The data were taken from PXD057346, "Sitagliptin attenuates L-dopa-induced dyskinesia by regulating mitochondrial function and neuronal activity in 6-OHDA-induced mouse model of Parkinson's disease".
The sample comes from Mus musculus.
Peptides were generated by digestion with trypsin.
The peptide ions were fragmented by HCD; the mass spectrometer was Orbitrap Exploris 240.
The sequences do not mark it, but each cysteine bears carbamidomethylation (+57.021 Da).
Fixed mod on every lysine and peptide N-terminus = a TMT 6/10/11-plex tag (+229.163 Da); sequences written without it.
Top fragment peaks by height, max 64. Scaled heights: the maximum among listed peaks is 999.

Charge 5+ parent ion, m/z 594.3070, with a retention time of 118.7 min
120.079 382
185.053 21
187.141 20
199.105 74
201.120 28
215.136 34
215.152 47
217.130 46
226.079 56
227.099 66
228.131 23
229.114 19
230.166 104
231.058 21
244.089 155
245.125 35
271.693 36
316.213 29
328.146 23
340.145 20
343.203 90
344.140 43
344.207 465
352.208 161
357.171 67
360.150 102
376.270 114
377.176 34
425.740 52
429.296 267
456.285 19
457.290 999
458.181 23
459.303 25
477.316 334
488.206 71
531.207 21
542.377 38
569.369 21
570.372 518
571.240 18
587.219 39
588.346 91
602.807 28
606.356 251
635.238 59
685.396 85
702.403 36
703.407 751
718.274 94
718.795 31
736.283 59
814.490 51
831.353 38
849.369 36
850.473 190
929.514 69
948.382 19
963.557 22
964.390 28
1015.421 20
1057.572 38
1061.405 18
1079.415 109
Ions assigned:
y1 +K 376.270
y2 +T 477.316
y3 +E 606.356
y4 +P 703.407
y4^2+ 352.208
y5 +F 850.473
y5^2+ 425.740
y6 +I 963.557
b1 +N 344.207
b2 +I 457.290
b3 +I 570.372
b5 +PF 814.490
b6 +D 929.514
b7 +Q 1057.572
y2-H2O 459.303
y3-H2O 588.346
y4-H2O 685.396
y4-H2O^2+ 343.203
a1 316.213
a2 429.296
a3 542.377
TI-CO internal 187.141
PE-CO internal 199.105
ID-CO internal 201.120
TI internal 215.136
PF-CO internal 217.130
PE internal 227.099
LN internal 228.131
ID internal 229.114
DD internal 231.058
DQ internal 244.089
PF internal 245.125
PET internal 328.146
IDD internal 344.140
LNE internal 357.171
PFD internal 360.150
DDLN internal 458.181
PFDQ internal 488.206
PFDQM[+15.9949] internal 635.238
PFDQM[+15.9949]T internal 736.283
Imm-F 120.079
whole tag 230.166
Assignment: NIIPFDQM[+15.9949]TIDDLNEIFPETK
Probability: 99%
Alternatives: none close
Modifications: oxidation on M8
Elemental formula: C128[13C]8H213N27[15N]2O42S
Precursor mass error: -12.3 ppm
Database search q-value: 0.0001
Order not fixed by the main ion series: P4-F5, M8-E15